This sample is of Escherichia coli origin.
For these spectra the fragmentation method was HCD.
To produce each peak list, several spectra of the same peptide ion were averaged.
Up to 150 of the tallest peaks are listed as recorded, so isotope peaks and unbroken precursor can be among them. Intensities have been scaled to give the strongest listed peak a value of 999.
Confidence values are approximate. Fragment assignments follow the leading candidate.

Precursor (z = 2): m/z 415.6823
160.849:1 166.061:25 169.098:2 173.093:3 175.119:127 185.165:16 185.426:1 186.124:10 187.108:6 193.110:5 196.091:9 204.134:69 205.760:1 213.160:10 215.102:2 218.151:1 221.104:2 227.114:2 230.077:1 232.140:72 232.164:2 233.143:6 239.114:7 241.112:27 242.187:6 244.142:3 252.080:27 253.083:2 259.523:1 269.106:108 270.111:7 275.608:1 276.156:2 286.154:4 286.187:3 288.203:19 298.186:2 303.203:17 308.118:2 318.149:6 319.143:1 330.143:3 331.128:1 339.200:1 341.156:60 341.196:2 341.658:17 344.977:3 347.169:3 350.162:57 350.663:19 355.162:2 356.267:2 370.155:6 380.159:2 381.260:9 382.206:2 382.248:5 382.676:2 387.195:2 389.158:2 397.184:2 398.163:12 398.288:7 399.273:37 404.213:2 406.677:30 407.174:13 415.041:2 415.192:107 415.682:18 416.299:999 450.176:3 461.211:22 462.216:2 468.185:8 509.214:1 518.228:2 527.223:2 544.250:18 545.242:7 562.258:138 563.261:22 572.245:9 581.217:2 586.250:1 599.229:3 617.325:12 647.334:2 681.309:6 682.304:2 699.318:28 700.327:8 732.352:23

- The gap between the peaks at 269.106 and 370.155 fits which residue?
  For a gap of 101.049, the match is threonine (T), with residue mass 101.048.

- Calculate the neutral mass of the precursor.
  By the relation M = (m/z − 1.00728) × 2, M is 829.350 Da.

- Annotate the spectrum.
  y1 at 175.119; internal HT-H2O at 221.104; internal ND at 230.077; y2 at 232.140; y2 13C at 233.143; internal HT at 239.114; a2 at 241.112; b2 at 269.106; b2 13C at 270.111; y3-NH3 at 330.143; internal TND at 331.128; y6-H2O(2+) at 341.156; y6-H2O(2+) 13C at 341.658; y3 at 347.169; y6(2+) at 350.162; y6(2+) 13C at 350.663; b3 at 370.155; parent-H2O(2+) at 406.677; parent-H2O(2+) 13C at 407.174; parent(2+) at 415.682; y4 at 461.211; y4 13C at 462.216; internal HTND at 468.185; y5-H2O at 544.250; y5 at 562.258; y5 13C at 563.261; b5-H2O at 581.217; b5 at 599.229; y6-H2O at 681.309; y6-H2O 13C at 682.304; y6 at 699.318; y6 13C at 700.327

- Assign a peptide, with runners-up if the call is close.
  1. MHTNDGR (confident, 99%)

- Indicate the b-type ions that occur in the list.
  b2, b3 and b5.